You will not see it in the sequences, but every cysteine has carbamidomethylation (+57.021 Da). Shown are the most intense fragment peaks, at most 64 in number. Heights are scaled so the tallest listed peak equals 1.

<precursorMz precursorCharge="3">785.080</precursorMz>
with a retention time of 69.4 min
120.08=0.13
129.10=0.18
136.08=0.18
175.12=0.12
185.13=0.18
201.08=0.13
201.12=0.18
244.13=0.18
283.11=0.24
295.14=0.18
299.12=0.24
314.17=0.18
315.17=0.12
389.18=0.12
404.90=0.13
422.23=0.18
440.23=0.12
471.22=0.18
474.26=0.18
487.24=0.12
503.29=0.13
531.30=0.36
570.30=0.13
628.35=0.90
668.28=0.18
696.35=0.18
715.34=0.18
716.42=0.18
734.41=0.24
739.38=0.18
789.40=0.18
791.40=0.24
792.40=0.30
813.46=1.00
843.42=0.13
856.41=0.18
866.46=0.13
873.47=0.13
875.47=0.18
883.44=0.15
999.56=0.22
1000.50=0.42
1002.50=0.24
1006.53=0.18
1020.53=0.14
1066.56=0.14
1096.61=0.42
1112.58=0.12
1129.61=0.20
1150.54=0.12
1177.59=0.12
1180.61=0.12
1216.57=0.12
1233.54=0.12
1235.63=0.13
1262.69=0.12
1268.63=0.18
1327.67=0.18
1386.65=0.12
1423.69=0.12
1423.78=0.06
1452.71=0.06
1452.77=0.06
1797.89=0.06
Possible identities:
1. EALLGGCTVVAADPSVPNVQVTR, high, 90%
Mods: only the fixed ones; Molecular formula: C100H169N29O34S; Intensity explained: 27%; Cleavages seen: 10 of 22; Neutral mass: 2352.218 Da; Order not fixed by the main ion series: A2-L3, L4-V9, A11-D13, S15-V16, N18-V19, Q20-T22
Fragment annotation: {"y(1)": 175.12, "b(3)": 314.17, "y(4)": 503.29, "y(6)": 716.42, "y(7)": 813.46, "b(9)-H2O": 883.44, "y(9)": 999.56, "b(10)": 1000.50, "y(20)++": 1020.53, "y(10)": 1096.61, "y(22)++": 1112.58, "b(15)-H2O": 1423.69, "y(14)": 1452.77}

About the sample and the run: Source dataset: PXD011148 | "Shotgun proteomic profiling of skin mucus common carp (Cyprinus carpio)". Organism(s): Cyprinus carpio. Digestion was done with trypsin. What were the spectra measured on? TripleTOF 5600.